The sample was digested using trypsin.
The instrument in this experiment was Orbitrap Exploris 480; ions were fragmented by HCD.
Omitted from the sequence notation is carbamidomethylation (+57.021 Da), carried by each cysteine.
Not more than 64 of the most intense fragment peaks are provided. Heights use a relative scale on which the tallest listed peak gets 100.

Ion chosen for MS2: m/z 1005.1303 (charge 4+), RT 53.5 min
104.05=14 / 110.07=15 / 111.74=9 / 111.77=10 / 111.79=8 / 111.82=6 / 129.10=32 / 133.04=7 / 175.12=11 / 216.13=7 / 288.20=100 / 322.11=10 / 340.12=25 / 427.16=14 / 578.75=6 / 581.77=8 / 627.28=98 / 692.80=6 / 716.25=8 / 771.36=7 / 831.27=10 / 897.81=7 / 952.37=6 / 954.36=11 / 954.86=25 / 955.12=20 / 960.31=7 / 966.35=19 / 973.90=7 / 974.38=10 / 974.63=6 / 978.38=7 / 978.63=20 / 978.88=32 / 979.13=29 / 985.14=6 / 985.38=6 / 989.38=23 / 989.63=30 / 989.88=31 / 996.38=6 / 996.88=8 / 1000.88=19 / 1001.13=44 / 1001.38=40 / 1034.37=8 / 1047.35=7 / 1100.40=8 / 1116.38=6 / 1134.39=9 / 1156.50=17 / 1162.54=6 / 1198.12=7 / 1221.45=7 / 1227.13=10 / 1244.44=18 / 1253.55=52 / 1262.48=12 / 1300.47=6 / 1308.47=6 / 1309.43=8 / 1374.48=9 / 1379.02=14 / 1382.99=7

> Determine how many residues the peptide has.
It contains 34 residues.

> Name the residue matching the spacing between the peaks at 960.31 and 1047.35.
The gap comes to 87.04. The residue that fits is serine (S), residue mass 87.03.

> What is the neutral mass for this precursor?
It comes to 4016.492 Da, via (m/z − 1.00728) × 4.

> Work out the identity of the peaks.
104.05 [immonium M] | 110.07 [immonium H] | 133.04 [immonium C(cam)] | 175.12 [y1] | 216.13 [SK internal] | 288.20 [y2] | 322.11 [b3-H2O] | 340.12 [b3] | 427.16 [b4] | 578.75 [y9(2+)] | 627.28 [y10(2+)] | 692.80 [y11(2+)] | 716.25 [b7] | 771.36 [y6] | 831.27 [b8] | 897.81 [b16(2+)] | 954.36 [b17(2+)] | 954.86 [b17(2+) 13C] | 960.31 [b9] | 1000.88 [p-NH3(4+)] | 1001.13 [p-NH3(4+) 13C] | 1001.38 [p-NH3(4+) 13C2] | 1034.37 [b18(2+)] | 1047.35 [b10] | 1116.38 [b11-H2O] | 1134.39 [b11] | 1156.50 [y9] | 1253.55 [y10] | 1262.48 [b12] | 1382.99 [b24(2+)]

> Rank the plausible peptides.
SDHSSSDDESSKPCCDLCM(ox)CTASMPPQCHCADIR [85%] or SDHSSSDDESSKPCCDLCMCTASM(ox)PPQCHCADIR [15%]
Same sequence; the site is what is uncertain.

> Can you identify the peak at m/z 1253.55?
Ion y10 is the peak at m/z 1253.55: the last 10 residues (PPQCHCADIR), charge 1+.

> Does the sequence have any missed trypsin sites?
None present.

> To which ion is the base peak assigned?
The ion y2 gives the peak at m/z 288.20; it corresponds to the last 2 residues (IR), charge 1+.